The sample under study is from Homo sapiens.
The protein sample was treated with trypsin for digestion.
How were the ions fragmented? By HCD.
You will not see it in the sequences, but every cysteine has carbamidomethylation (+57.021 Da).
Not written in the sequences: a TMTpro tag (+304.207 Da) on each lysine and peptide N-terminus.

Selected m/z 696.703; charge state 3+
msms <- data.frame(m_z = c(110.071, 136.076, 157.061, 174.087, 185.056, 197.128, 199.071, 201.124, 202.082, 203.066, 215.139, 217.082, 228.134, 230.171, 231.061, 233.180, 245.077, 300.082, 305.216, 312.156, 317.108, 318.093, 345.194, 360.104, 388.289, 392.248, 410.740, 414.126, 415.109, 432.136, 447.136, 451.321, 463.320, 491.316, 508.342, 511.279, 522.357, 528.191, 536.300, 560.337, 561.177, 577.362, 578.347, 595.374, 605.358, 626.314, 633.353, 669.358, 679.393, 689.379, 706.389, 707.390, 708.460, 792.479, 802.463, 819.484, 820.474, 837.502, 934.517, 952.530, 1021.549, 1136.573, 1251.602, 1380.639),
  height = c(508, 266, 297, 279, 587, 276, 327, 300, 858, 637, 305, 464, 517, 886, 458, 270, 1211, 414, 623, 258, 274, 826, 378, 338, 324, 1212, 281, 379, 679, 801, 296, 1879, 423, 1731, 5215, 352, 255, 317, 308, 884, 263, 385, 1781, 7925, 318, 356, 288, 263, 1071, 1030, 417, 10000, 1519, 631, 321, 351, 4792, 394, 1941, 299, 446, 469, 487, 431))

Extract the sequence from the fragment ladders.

The precursor appears at m/z 696.703 with charge 3+; its neutral mass is 2087.087 Da.

y series | from C-terminus | start H2O + H+ (19.018):
y1 451.321: +432.303 = K(+304.21)
y2 508.342: +57.021 = G
y3 595.374: +87.032 = S
y4 708.460: +113.086 = L/I
y5 837.502: +129.042 = E
y6 952.530: +115.028 = D
Remaining mass between the last y ion and MH+: 1135.56 = a stretch that the mass alone does not identify

Reading the b ions from the N-terminus, with a proton (1.007) as the start:
b1 392.248: +391.241 = S with the terminal +304.21
b2 491.316: +99.068 = V
b3 578.347: +87.031 = S
b4 707.390: +129.043 = E
b5 820.474: +113.084 = L/I
b6 934.517: +114.043 = N
b7 1021.549: +87.032 = S
b8 1136.573: +115.024 = D
b9 1251.602: +115.029 = D
b10 1380.639: +129.037 = E

Match = SVSEINSDDELSGK, mass (calc.) = 2087.088 Da. Telling L from I takes more than these masses.

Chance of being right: 0.99
Annotated peaks:
m/z 174.087: int(NS-CO)
m/z 185.056: int(SD-H2O)
m/z 199.071: int(SE-H2O)
m/z 201.124: int(LS)
m/z 202.082: int(NS)
m/z 203.066: int(SD)
m/z 217.082: int(SE)
m/z 228.134: int(IN)
m/z 231.061: int(DD)
m/z 245.077: int(DE)
m/z 300.082: int(SDD-H2O)
m/z 305.216: intact tag
m/z 317.108: int(NSD)
m/z 318.093: int(SDD)
m/z 360.104: int(DDE)
m/z 392.248: b1+
m/z 410.740: y5-NH3++
m/z 432.136: int(NSDD)
m/z 447.136: int(SDDE)
m/z 451.321: y1+
m/z 463.320: a2+
m/z 491.316: b2+
m/z 508.342: y2+
m/z 560.337: b3-H2O+
m/z 577.362: y3-H2O+
m/z 578.347: b3+
m/z 595.374: y3+
m/z 679.393: a4+
m/z 689.379: b4-H2O+
m/z 707.390: b4+
m/z 708.460: y4+
m/z 792.479: a5+
m/z 802.463: b5-H2O+
m/z 819.484: y5-H2O+
m/z 820.474: b5+
m/z 837.502: y5+
m/z 934.517: b6+
m/z 952.530: y6+
m/z 1021.549: b7+
m/z 1136.573: b8+
m/z 1251.602: b9+
m/z 1380.639: b10+